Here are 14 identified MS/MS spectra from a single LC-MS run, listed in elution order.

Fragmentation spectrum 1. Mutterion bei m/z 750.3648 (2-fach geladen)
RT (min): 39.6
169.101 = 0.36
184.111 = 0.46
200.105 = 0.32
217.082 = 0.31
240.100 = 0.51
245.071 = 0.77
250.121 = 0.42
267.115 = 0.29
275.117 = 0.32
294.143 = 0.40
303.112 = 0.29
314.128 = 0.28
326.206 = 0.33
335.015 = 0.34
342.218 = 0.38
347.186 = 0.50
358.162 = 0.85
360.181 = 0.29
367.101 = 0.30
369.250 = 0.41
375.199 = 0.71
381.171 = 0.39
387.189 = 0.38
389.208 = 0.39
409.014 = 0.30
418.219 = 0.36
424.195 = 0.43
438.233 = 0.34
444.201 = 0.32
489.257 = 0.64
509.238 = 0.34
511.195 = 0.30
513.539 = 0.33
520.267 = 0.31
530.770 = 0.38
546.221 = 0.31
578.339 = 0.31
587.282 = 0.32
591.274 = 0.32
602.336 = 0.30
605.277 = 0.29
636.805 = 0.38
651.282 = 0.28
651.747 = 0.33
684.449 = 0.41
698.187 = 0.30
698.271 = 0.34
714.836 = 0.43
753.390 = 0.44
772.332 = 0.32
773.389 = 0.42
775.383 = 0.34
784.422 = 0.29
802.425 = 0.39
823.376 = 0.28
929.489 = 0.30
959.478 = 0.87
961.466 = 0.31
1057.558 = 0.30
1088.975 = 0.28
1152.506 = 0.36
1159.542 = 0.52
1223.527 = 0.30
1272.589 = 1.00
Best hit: QVPDTPSGLEEAEK
Match confidence: 0.90
Other candidates: none
Formula: C63H102N16O26
Intensity explained: 15%
Bonds covered: 6 of 13
Taxon: Rattus norvegicus
Annotated peaks: 347.186: y(3); 530.770: y(10)++; 605.277: y(5); 636.805: y(12)++; 775.383: y(7); 959.478: y(9); 1272.589: y(12)

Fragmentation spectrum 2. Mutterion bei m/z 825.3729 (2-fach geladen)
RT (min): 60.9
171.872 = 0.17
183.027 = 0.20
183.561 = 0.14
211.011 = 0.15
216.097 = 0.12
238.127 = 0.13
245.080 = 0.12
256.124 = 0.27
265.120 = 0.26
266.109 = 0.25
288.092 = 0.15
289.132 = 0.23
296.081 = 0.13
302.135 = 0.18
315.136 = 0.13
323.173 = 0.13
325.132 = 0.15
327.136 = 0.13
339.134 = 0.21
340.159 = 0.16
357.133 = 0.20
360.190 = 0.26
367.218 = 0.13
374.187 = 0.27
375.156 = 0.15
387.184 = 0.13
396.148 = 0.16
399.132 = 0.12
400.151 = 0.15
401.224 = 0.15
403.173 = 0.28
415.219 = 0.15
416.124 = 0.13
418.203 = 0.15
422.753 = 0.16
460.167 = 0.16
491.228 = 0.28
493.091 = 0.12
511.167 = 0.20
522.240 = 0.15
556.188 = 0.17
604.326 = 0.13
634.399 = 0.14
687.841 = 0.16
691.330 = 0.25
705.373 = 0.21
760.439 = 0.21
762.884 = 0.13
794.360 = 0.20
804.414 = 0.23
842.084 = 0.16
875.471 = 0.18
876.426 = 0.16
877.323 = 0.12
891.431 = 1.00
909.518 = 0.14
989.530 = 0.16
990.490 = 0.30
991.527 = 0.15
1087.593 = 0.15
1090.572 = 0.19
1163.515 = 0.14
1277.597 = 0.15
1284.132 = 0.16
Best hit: (ac)-ASTADGDVGETLGQMR
Match confidence: 0.90
Other candidates: none
Formula: C65H108N20O28S
Intensity explained: 19%
Bonds covered: 6 of 15
Taxon: Rattus norvegicus
Annotated peaks: 289.132: y(2)-NH3; 302.135: b(3); 604.326: y(5); 705.373: y(6); 891.431: y(8); 990.490: y(9); 1277.597: y(12)

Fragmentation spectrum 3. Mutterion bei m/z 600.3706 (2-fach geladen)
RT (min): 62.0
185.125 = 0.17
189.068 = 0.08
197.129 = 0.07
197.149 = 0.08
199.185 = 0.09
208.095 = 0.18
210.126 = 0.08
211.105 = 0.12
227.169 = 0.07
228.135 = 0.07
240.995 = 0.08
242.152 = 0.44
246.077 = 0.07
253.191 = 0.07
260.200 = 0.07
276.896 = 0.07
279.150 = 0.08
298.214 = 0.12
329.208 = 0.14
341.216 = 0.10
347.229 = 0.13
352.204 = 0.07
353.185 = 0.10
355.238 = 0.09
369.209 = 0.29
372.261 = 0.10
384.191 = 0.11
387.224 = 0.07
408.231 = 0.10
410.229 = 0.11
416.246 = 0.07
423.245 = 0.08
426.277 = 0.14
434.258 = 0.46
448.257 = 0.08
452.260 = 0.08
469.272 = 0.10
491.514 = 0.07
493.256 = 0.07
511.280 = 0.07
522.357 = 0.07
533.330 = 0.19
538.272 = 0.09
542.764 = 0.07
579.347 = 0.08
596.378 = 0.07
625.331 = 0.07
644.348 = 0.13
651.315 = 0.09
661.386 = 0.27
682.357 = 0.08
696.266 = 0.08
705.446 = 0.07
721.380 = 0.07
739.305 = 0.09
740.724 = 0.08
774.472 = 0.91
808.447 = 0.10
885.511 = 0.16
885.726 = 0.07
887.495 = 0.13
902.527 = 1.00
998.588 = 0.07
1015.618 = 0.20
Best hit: ALLQIRAMRK
Match confidence: 0.90
Other candidates: none
Formula: C52H98N18O12S
Intensity explained: 39%
Bonds covered: 5 of 9
Taxon: Rattus norvegicus
Annotated peaks: 185.125: b(2); 298.214: b(3); 426.277: b(4); 434.258: y(3); 661.386: y(5); 774.472: y(6); 885.511: y(7)-NH3; 902.527: y(7); 998.588: y(8)-NH3; 1015.618: y(8)

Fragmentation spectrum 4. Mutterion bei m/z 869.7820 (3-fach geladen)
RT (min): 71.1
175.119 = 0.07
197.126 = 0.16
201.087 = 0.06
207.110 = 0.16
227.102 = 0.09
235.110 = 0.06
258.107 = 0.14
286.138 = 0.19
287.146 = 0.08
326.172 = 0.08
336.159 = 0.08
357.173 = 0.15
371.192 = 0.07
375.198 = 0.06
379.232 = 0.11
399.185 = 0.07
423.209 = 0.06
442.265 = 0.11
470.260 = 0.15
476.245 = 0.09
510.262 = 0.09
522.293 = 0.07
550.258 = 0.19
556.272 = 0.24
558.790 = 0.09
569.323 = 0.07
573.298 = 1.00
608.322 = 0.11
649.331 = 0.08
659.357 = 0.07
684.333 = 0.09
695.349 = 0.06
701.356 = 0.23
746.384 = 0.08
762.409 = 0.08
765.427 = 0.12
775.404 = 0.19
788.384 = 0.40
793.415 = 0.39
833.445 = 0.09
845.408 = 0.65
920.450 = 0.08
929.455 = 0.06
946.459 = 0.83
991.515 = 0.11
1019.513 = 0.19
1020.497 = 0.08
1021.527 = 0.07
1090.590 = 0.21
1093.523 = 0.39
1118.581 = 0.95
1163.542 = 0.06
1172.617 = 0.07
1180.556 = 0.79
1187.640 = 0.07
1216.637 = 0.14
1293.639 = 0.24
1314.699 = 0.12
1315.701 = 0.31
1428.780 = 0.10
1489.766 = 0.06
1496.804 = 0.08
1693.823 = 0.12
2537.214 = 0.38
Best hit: VGEALVSHPEVPVISFTGSQPTAER
Match confidence: 0.99
Other candidates: none
Formula: C115H183N31O38
Intensity explained: 77%
Bonds covered: 19 of 24
Annotated peaks: 175.119: y(1); 197.126: VP internal; 201.087: EA internal; 227.102: PE internal; 258.107: GEA internal; 286.138: b(3); 326.172: PEV internal; 357.173: b(4); 371.192: GEAL internal; 375.198: y(3); 399.185: PTAE internal; 423.209: y(8)++; 442.265: a(5); 470.260: b(5); 476.245: y(4); 510.262: b(10)++; 522.293: PEVPV internal; 556.272: y(5)-NH3; 569.323: b(6); 573.298: y(5); 608.322: b(12)++; 684.333: y(6)-NH3; 701.356: y(6); 765.427: a(8); 775.404: b(8)-H2O; 788.384: y(7); 793.415: b(8); 845.408: y(8); 946.459: y(9); 991.515: a(10); 1019.513: b(10); 1090.590: a(11); 1093.523: y(10); 1118.581: b(11); 1163.542: y(11)-NH3; 1180.556: y(11); 1293.639: y(12); 1314.699: b(13); 1489.766: y(14); 1496.804: b(15)-H2O

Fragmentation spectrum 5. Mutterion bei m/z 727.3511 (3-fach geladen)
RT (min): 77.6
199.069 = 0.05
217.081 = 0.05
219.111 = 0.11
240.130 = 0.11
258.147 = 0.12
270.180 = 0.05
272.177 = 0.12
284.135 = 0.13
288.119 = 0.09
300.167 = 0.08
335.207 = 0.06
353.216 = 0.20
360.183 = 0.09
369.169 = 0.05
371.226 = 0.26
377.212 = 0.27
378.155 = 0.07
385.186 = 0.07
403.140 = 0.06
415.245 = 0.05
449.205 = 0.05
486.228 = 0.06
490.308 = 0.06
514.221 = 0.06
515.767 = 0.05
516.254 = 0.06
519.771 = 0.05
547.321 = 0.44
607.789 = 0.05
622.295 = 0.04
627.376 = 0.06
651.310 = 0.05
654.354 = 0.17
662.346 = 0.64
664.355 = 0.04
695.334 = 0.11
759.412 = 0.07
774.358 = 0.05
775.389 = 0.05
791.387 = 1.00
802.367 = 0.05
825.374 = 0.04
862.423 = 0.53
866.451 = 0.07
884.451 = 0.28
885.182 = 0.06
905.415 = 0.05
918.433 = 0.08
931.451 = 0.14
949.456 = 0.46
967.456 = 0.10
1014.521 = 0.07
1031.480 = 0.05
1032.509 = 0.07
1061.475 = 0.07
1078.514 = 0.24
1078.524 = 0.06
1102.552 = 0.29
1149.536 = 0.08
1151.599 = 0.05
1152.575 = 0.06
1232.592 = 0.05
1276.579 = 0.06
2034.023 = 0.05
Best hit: EKLPWTEFAESAEDGLTTR
Match confidence: 0.99
Other candidates: none
Formula: C96H146N24O34
Intensity explained: 75%
Bonds covered: 12 of 18
Taxon: Rattus norvegicus
Annotated peaks: 199.069: ES-H2O internal; 217.081: ES internal; 219.111: FA internal; 240.130: b(2)-H2O; 258.147: b(2); 288.119: AES internal; 353.216: b(3)-H2O; 360.183: y(3)-NH3; 371.226: b(3); 377.212: y(3); 385.186: PWT internal; 449.205: TEFA internal; 516.254: b(8)++; 547.321: y(5); 607.789: b(10)-NH3++; 651.310: b(11)-NH3++; 654.354: b(5); 662.346: y(6); 695.334: b(12)++; 774.358: y(7)-NH3; 791.387: y(7); 862.423: y(8); 866.451: b(7)-H2O; 884.451: b(7); 905.415: y(16)++; 931.451: y(9)-H2O; 949.456: y(9); 1061.475: y(10)-NH3; 1078.514: y(10); 1102.552: b(9); 1149.536: y(11)

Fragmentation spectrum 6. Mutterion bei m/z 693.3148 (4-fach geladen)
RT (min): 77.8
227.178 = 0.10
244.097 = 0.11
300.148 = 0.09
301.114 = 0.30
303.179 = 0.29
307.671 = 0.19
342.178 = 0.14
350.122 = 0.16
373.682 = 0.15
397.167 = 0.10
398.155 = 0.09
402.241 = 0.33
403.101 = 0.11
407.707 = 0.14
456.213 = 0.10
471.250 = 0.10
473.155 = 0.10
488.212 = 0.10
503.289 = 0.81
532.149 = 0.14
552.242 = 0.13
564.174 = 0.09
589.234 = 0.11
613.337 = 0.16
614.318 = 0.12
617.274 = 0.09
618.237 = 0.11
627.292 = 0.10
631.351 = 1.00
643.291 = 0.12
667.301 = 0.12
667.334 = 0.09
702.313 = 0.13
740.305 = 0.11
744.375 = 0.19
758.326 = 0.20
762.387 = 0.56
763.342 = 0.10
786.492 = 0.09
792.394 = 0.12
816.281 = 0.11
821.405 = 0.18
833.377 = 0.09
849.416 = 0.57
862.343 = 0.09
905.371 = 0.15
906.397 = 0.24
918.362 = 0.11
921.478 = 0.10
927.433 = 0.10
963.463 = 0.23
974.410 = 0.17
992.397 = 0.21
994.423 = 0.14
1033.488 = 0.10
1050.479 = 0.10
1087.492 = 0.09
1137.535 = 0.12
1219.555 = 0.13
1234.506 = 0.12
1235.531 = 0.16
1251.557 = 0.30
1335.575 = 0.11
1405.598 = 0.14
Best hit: LLEDGDDFSLNDALDSSNSMQTVQR
Match confidence: 0.99
Other candidates: none
Formula: C113H180N32O47S
Intensity explained: 59%
Bonds covered: 17 of 24
Taxon: Rattus norvegicus
Annotated peaks: 227.178: b(2); 301.114: NDA internal; 303.179: y(2); 307.671: y(5)-NH3++; 402.241: y(3); 471.250: b(4); 503.289: y(4); 613.337: y(5)-H2O; 614.318: y(5)-NH3; 631.351: y(5); 643.291: b(6); 740.305: b(7)-H2O; 744.375: y(6)-H2O; 758.326: b(7); 762.387: y(6); 833.377: y(15)++; 849.416: y(7); 905.371: b(8); 963.463: y(8); 974.410: b(9)-H2O; 1033.488: y(9)-NH3; 1050.479: y(9); 1087.492: b(10)-H2O; 1137.535: y(10); 1219.555: b(11); 1235.531: y(11)-NH3; 1405.598: b(13)

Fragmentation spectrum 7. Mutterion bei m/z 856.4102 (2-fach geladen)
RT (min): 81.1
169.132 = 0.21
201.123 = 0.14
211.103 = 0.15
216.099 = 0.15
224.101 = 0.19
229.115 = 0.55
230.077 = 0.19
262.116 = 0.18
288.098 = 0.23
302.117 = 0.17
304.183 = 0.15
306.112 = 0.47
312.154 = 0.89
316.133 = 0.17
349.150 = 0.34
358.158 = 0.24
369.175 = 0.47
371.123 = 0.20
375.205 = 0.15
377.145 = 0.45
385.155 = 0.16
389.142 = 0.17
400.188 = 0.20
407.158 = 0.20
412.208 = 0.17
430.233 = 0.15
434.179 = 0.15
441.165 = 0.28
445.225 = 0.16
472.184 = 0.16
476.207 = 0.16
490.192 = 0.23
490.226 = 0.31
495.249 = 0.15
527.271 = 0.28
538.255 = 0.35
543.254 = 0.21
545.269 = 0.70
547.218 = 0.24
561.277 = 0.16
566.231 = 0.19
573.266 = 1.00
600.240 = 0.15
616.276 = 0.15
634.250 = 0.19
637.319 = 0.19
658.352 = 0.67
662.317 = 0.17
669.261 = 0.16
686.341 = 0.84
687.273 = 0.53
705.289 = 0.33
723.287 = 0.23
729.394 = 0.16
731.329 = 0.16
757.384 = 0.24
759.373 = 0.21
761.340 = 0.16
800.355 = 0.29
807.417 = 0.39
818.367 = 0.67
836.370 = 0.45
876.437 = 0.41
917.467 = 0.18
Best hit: SSMTTGSALPVDGGFLAT
Match confidence: 0.90
Other candidates: none
Formula: C73H118N18O27S
Intensity explained: 31%
Bonds covered: 5 of 17
Taxon: Rattus norvegicus
Annotated peaks: 262.116: GGF internal; 288.098: b(3)-H2O; 304.183: y(3); 306.112: b(3); 312.154: PVD internal; 369.175: PVDG internal; 389.142: b(4)-H2O; 407.158: b(4); 490.192: b(5)-H2O; 547.218: b(6)-H2O; 634.250: b(7)-H2O; 662.317: y(7)-H2O; 705.289: b(8)-H2O; 723.287: b(8); 818.367: b(9)-H2O; 836.370: b(9); 876.437: y(9)

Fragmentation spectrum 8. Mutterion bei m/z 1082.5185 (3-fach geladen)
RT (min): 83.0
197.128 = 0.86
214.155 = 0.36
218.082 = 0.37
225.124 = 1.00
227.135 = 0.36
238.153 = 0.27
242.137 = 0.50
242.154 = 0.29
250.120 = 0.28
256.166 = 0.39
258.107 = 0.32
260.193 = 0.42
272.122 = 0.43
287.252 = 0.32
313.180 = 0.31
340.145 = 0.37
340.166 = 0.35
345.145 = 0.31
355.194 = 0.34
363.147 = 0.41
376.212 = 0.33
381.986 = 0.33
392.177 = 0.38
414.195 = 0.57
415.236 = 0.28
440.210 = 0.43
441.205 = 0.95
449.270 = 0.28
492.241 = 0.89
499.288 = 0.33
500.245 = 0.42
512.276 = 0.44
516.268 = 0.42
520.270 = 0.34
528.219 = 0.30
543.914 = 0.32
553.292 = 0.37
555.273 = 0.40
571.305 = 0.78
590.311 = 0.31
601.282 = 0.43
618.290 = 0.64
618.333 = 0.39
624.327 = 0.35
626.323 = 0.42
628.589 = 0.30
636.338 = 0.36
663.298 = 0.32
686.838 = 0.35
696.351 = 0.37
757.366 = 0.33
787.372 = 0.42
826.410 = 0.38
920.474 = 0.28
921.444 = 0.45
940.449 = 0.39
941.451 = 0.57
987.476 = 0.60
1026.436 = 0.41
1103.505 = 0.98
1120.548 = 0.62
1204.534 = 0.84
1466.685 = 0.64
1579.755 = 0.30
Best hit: QIDTLAAEYPSVTNYLYVTYNGQEHDIK
Match confidence: 0.90
Other candidates: none
Formula: C146H217N35O49
Intensity explained: 42%
Bonds covered: 10 of 27
Taxon: Rattus norvegicus
Annotated peaks: 214.155: a(2); 225.124: b(2)-NH3; 242.154: b(2); 256.166: LAA internal; 260.193: y(2); 272.122: AAE internal; 340.145: b(3)-NH3; 440.210: b(4)-H2O; 441.205: b(4)-NH3; 492.241: TNYL internal; 512.276: y(4); 553.292: b(5)-H2O; 571.305: b(5); 624.327: b(6)-H2O; 696.351: b(7)-NH3; 826.410: y(7); 940.449: y(8); 987.476: b(9)-H2O; 1103.505: y(9); 1204.534: y(10); 1466.685: y(12); 1579.755: y(13)

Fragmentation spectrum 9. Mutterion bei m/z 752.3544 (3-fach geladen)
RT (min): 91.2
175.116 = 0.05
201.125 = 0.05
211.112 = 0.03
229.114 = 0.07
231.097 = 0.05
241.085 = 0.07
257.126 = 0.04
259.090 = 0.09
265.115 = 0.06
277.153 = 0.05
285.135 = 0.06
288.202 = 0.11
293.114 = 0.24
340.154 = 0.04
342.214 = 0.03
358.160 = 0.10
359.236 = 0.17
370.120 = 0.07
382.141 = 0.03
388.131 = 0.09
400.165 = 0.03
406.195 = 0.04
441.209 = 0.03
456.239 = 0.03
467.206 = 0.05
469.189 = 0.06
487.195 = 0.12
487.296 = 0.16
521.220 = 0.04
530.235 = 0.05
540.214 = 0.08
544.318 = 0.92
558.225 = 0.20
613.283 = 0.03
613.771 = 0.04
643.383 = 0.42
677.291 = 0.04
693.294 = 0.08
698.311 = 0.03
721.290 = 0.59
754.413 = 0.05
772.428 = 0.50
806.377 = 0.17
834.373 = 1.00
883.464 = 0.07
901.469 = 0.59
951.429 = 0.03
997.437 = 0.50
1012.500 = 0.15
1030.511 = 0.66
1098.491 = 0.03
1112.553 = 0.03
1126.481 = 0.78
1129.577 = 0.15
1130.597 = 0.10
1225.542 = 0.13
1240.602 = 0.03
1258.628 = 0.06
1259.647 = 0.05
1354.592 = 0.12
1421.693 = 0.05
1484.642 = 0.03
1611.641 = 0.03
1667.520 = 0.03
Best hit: HFDSAYLYEVEEEVGQAIR
Match confidence: 0.99
Other candidates: none
Formula: C101H147N25O34
Intensity explained: 91%
Bonds covered: 17 of 18
Taxon: Rattus norvegicus
Annotated peaks: 175.116: y(1); 231.097: EE-CO internal; 257.126: GQA internal; 259.090: EE internal; 277.153: YL internal; 285.135: b(2); 288.202: y(2); 293.114: YE internal; 342.214: y(3)-NH3; 358.160: EVE internal; 359.236: y(3); 388.131: EEE internal; 400.165: b(3); 406.195: LYE internal; 469.189: b(4)-H2O; 487.195: b(4); 487.296: y(4); 521.220: YEVE internal; 530.235: a(5); 540.214: b(5)-H2O; 544.318: y(5); 558.225: b(5); 613.283: b(10)++; 643.383: y(6); 693.294: a(6); 721.290: b(6); 754.413: y(7)-H2O; 772.428: y(7); 806.377: a(7); 834.373: b(7); 883.464: y(8)-H2O; 901.469: y(8); 997.437: b(8); 1012.500: y(9)-H2O; 1030.511: y(9); 1098.491: a(9); 1112.553: y(10)-NH3; 1126.481: b(9); 1129.577: y(10); 1225.542: b(10); 1240.602: y(11)-H2O; 1258.628: y(11); 1354.592: b(11); 1421.693: y(12)

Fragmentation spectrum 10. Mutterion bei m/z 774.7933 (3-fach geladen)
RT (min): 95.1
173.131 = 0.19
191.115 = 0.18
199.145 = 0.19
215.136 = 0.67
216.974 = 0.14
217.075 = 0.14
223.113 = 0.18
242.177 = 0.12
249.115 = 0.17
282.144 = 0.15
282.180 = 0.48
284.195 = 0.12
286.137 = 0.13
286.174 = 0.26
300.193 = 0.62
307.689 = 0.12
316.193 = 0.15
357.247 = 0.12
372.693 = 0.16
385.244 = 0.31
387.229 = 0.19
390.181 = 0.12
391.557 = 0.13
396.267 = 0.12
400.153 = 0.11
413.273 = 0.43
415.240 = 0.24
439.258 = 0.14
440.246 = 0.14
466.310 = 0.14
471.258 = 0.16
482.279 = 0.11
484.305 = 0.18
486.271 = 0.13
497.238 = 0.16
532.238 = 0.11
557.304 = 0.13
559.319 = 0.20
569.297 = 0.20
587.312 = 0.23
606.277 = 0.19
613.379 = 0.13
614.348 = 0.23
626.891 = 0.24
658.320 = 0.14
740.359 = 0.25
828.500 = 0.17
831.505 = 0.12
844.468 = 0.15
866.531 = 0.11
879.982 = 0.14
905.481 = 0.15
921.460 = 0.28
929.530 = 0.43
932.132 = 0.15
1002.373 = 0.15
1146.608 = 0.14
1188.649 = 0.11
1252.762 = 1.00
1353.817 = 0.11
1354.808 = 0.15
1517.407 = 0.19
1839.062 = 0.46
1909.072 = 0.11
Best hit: VVTIAPGLFATPLLTTLPDKVR
Match confidence: 0.90
Other candidates: none
Formula: C109H184N26O29
Intensity explained: 38%
Bonds covered: 9 of 21
Taxon: Rattus norvegicus
Annotated peaks: 199.145: b(2); 282.180: b(3)-H2O; 300.193: b(3); 307.689: y(5)++; 385.244: VTIA internal; 413.273: b(4); 466.310: b(5)-H2O; 484.305: b(5); 486.271: PGLFA internal; 626.891: y(11)++; 828.500: y(7); 929.530: y(8); 1252.762: y(11); 1353.817: y(12); 1839.062: y(17)

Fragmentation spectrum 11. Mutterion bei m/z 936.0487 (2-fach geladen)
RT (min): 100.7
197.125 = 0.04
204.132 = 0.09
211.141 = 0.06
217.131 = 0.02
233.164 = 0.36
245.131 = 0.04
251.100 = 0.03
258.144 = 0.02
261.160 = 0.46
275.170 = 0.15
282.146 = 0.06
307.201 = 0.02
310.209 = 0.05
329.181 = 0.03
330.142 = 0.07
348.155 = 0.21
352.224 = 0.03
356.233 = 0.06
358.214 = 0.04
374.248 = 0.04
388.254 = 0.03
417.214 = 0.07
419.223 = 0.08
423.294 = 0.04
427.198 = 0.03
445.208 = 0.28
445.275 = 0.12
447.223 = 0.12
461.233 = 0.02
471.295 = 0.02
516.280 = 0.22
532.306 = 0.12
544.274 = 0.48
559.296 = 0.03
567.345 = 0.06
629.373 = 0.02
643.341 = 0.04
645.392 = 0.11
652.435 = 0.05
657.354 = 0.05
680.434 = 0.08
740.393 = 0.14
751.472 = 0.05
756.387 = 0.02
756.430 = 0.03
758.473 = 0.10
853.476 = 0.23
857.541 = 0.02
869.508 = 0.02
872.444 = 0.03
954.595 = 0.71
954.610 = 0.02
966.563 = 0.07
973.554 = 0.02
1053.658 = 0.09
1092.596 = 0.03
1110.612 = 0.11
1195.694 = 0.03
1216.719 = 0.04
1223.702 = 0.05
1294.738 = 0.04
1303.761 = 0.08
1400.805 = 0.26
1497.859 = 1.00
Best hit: FILPPSYVPVILSGLAGK
Match confidence: 0.99
Other candidates: none
Formula: C92H147N19O22
Intensity explained: 73%
Bonds covered: 15 of 17
Annotated peaks: 204.132: y(2); 233.164: a(2); 251.100: SY internal; 258.144: y(3)-NH3; 261.160: b(2); 275.170: y(3); 310.209: PVI internal; 329.181: SGLA internal; 330.142: PSY-H2O internal; 348.155: PSY internal; 356.233: b(3)-H2O; 388.254: y(4); 423.294: PVIL internal; 445.208: PPSY internal; 445.275: y(5); 447.223: PSYV internal; 471.295: b(4); 532.306: y(6); 544.274: PPSYV internal; 567.345: PVILSG internal; 643.341: PSYVPV internal; 645.392: y(7); 758.473: y(8); 857.541: y(9); 954.595: y(10); 1053.658: y(11); 1216.719: y(12); 1303.761: y(13); 1400.805: y(14); 1497.859: y(15)

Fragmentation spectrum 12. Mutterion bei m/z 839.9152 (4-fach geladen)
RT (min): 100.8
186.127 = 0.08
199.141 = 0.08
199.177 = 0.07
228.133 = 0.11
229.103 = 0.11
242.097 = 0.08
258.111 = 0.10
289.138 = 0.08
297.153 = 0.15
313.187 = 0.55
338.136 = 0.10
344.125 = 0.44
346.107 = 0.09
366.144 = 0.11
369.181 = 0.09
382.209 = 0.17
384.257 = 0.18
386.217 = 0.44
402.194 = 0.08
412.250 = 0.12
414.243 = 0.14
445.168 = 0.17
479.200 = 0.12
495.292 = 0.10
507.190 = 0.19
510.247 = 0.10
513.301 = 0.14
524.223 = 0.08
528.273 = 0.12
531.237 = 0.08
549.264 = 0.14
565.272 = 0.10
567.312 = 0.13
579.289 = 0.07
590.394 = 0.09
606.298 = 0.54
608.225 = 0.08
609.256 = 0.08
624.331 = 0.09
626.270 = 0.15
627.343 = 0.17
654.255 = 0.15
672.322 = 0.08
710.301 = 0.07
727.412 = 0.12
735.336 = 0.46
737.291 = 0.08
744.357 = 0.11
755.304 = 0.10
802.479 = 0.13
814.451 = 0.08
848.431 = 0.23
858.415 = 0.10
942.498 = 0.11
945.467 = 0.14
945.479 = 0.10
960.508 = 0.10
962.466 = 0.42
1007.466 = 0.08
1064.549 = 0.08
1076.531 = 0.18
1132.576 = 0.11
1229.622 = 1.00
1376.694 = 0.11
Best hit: VVNVTGGVSFLNSVTPMDYFPGLNLEGYPNR
Match confidence: 0.90
Other candidates: none
Formula: C152H230N38O46S
Intensity explained: 62%
Bonds covered: 14 of 30
Annotated peaks: 199.141: b(2); 228.133: LN internal; 313.187: b(3); 344.125: PMD internal; 369.181: y(3)-NH3; 382.209: PGLN internal; 384.257: a(4); 386.217: y(3); 402.194: NSVT internal; 412.250: b(4); 495.292: b(5)-H2O; 507.190: PMDY internal; 513.301: b(5); 606.298: y(5); 624.331: PGLNLE internal; 627.343: b(7); 654.255: PMDYF internal; 735.336: y(6); 848.431: y(7); 942.498: b(10)-H2O; 960.508: b(10); 962.466: y(8); 1076.531: y(19)-H2O++; 1132.576: y(10); 1229.622: y(11); 1376.694: y(12)

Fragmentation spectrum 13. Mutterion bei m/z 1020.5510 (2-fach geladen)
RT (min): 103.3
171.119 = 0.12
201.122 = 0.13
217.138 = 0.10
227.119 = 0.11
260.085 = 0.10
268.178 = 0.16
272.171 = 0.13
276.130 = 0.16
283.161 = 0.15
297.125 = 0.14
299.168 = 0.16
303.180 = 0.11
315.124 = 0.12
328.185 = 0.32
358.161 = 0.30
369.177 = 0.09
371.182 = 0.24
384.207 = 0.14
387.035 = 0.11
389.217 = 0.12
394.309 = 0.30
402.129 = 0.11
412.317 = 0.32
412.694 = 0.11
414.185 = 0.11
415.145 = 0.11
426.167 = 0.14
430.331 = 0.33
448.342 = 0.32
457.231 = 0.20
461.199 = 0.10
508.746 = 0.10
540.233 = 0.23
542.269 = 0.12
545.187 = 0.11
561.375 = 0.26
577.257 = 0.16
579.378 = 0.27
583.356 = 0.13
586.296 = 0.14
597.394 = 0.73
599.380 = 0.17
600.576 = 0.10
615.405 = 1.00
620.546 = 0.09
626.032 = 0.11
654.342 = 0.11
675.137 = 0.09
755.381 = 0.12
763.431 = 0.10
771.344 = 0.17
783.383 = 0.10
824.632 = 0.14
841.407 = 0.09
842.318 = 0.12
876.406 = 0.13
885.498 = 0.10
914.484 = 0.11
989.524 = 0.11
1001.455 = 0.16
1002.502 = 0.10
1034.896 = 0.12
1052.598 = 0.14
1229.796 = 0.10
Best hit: LVDLLGWTQELQDLIQR
Match confidence: 0.90
Other candidates: none
Formula: C92H150N24O28
Intensity explained: 6%
Bonds covered: 4 of 16
Taxon: Rattus norvegicus
Annotated peaks: 303.180: y(2); 328.185: b(3); 885.498: y(7); 914.484: y(15)++

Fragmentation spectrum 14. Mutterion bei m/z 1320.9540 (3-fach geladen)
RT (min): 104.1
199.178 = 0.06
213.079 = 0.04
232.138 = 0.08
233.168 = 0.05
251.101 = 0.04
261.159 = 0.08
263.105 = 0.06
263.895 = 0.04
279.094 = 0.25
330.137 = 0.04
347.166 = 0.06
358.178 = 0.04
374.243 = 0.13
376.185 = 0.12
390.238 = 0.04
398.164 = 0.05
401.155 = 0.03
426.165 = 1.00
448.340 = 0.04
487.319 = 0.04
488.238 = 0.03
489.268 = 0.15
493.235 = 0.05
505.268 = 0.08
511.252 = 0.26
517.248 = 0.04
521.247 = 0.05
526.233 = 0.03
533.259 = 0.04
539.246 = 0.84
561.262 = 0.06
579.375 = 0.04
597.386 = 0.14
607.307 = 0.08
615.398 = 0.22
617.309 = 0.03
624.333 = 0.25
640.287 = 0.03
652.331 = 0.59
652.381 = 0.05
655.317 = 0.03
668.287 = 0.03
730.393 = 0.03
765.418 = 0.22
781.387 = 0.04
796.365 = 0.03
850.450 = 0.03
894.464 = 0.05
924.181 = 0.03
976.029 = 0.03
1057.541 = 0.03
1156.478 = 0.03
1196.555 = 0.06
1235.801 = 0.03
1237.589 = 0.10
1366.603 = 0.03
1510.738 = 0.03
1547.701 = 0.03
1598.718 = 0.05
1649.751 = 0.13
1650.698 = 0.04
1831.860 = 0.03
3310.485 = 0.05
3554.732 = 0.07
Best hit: YDFLIIEDDPYYFLQFTKPWEPTFLSMDVDGR
Match confidence: 0.90
Other candidates: none
Formula: C189H262N38O54S
Intensity explained: 72%
Bonds covered: 12 of 31
Taxon: Rattus norvegicus
Annotated peaks: 232.138: y(2); 251.101: a(2); 261.159: FL internal; 279.094: b(2); 330.137: y(3)-NH3; 347.166: y(3); 374.243: FLI internal; 376.185: DFL internal; 398.164: a(3); 426.165: b(3); 489.268: DFLI internal; 511.252: a(4); 521.247: b(4)-H2O; 539.246: b(4); 561.262: y(5); 624.333: a(5); 652.331: b(5); 765.418: b(6); 894.464: b(7); 1196.555: b(19)-NH3++; 1237.589: y(11); 1366.603: b(11)-H2O; 1547.701: b(12); 1598.718: y(26)++; 1649.751: y(14)

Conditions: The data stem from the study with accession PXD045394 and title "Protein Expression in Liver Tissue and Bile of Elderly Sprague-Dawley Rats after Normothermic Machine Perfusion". Organism(s): Rattus norvegicus. The study asks how donor age affects liver graft quality during normothermic ex vivo machine perfusion. Livers from 3- and 12-month-old rats were either perfused for 6 hours at 37 °C or kept in static cold storage as reference (6 per group). Liver tissue and bile after perfusion were analysed by label-free proteomics. Proteins were cut into peptides with trypsin. The experiment used impact II as its mass spectrometer.